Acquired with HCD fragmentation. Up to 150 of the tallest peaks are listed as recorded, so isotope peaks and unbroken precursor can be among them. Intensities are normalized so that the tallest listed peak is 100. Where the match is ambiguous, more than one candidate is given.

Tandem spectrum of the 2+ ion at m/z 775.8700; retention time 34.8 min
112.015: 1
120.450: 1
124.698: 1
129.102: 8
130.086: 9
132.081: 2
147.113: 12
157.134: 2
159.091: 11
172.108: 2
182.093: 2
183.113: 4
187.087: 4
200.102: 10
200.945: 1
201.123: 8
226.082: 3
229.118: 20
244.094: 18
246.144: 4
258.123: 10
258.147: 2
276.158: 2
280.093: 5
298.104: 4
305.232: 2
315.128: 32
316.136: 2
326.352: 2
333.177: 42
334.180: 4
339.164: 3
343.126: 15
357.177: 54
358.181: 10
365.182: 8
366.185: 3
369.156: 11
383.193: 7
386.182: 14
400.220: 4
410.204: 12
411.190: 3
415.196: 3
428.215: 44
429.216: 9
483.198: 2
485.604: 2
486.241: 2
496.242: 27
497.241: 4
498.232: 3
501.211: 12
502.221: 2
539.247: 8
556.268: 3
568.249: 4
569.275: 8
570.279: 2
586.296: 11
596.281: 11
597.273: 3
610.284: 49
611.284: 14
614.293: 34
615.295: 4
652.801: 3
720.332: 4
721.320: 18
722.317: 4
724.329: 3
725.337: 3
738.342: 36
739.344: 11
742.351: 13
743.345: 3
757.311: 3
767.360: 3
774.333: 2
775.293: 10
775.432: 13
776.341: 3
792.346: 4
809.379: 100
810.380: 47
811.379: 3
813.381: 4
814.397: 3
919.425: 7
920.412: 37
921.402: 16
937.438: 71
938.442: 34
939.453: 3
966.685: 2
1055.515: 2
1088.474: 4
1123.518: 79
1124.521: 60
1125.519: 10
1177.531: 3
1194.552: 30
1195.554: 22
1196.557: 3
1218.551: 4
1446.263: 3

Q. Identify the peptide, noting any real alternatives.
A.
#1 LDQAWQAQNYGEK (fairly confident)

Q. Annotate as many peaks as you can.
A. 129.10 y1-H2O | 130.09 y1-NH3 | 147.11 y1 | 159.09 immonium W | 172.11 int(QA-CO) | 200.10 int(QA) | 201.12 a2 | 229.12 b2 | 244.09 int(DQ) | 258.12 int(AW) | 258.15 y2-H2O | 276.16 y2 | 315.13 int(DQA) | 333.18 y3 | 334.18 y3 iso1 | 339.16 b3-H2O | 357.18 b3 | 358.18 b3 iso1 | 386.18 int(QAW) | 400.22 a4 | 410.20 b4-H2O | 411.19 b4-NH3 | 428.22 b4 | 429.22 b4 iso1 | 496.24 y4 | 497.24 y4 iso1 | 501.21 int(DQAW) | 586.30 a5 | 596.28 b5-H2O | 597.27 b5-NH3 | 610.28 y5 | 611.28 y5 iso1 | 614.29 b5 | 615.30 b5 iso1 | 652.80 y11-H2O²⁺ | 720.33 y6-H2O | 721.32 y6-NH3 | 738.34 y6 | 739.34 y6 iso1 | 742.35 b6 | 767.36 p-NH3²⁺ | 792.35 y7-NH3 | 809.38 y7 | 810.38 y7 iso1 | 811.38 y7 iso2 | 919.43 y8-H2O | 920.41 y8-NH3 | 937.44 y8 | 938.44 y8 iso1 | 939.45 y8 iso2 | 1123.52 y9 | 1124.52 y9 iso1 | 1125.52 y9 iso2 | 1177.53 y10-NH3 | 1194.55 y10 | 1195.55 y10 iso1 | 1196.56 y10 iso2 | 1218.55 b10

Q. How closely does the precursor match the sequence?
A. Compared with the calculated m/z (775.8653), the error amounts to +6.0 ppm.